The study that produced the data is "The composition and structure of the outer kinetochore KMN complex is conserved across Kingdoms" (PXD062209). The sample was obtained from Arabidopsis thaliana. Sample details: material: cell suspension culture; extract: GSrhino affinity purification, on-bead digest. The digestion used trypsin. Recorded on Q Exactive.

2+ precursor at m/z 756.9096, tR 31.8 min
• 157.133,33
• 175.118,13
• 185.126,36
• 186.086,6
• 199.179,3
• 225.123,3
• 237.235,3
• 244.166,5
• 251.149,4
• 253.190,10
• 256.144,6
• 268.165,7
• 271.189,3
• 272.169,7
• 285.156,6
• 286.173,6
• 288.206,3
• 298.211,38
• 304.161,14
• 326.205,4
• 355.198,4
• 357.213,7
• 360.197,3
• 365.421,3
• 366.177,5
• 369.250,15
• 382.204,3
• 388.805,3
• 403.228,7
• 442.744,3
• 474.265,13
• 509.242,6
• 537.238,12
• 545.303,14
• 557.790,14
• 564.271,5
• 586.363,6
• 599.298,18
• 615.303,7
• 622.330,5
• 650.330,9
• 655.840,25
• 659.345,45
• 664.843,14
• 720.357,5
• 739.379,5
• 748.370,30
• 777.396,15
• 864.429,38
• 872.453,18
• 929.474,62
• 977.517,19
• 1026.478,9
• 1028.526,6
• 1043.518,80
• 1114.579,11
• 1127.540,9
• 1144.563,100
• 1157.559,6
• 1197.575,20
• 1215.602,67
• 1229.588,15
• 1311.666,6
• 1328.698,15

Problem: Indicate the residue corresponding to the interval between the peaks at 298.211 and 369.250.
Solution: The difference is 71.039, which corresponds to alanine (A), residue mass 71.037.

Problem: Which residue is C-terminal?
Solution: R (arginine).

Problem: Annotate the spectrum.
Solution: y1 +R = 175.118 | y2 +E = 304.161 | y3 +V = 403.228 | y4 +A = 474.265 | y5 +A = 545.303 | y6 +N = 659.345 | y8 +NV = 872.453 | y9 +G = 929.474 | y10 +N = 1043.518 | y11 +T = 1144.563 | y12 +A = 1215.602 | y13 +L = 1328.698 | y13++ = 664.843 | b2 +AL = 185.126 | b3 +L = 298.211 | b4 +A = 369.250 | y11-NH3 = 1127.540 | y11-NH3++ = 564.271 | y12-H2O++ = 599.298 | y13-NH3 = 1311.666 | y13-H2O++ = 655.840 | a2 = 157.133 | internal NA = 186.086 | internal LAT-H2O = 268.165 | internal VNA = 285.156 | internal LAT = 286.173

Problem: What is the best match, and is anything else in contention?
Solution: ALLATNGNVNAAVER
Assignment confidence: very high

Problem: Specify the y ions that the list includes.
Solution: y1, y2, y3, y4, y5, y6, y8, y9, y10, y11, y12 and y13.

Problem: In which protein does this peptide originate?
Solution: Ubiquitin domain-containing protein DSK2a (DSK2A, Q9SII9), residues 517 to 531 (not unique: other genes encoding it, 6).

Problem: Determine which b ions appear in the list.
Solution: b2, b3 and b4.